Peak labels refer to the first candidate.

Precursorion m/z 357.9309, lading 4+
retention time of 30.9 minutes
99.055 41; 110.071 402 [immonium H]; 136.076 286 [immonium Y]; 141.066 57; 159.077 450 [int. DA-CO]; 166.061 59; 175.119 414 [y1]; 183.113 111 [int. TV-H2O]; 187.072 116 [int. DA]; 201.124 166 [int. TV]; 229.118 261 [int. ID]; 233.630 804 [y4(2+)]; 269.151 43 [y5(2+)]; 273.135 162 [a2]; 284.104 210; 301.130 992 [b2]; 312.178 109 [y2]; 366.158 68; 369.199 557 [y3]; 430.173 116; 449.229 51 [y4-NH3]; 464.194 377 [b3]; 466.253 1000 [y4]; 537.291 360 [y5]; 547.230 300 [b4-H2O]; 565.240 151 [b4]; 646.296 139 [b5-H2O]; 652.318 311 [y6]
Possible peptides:
#1 YHYTVIDAPGHR (prob. 0.99)
Modified residues: none
Molecular formula: C65H93N19O18
Explained intensity: 93%
Backbone bonds with an ion: 9 of 11
Taxon: Toxoplasma gondii
Observed mass: 1427.694 Da

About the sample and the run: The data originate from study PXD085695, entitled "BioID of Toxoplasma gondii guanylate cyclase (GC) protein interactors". The sample analysed here came from Toxoplasma gondii RH. The protease used was trypsin. The instrument used was Q Exactive.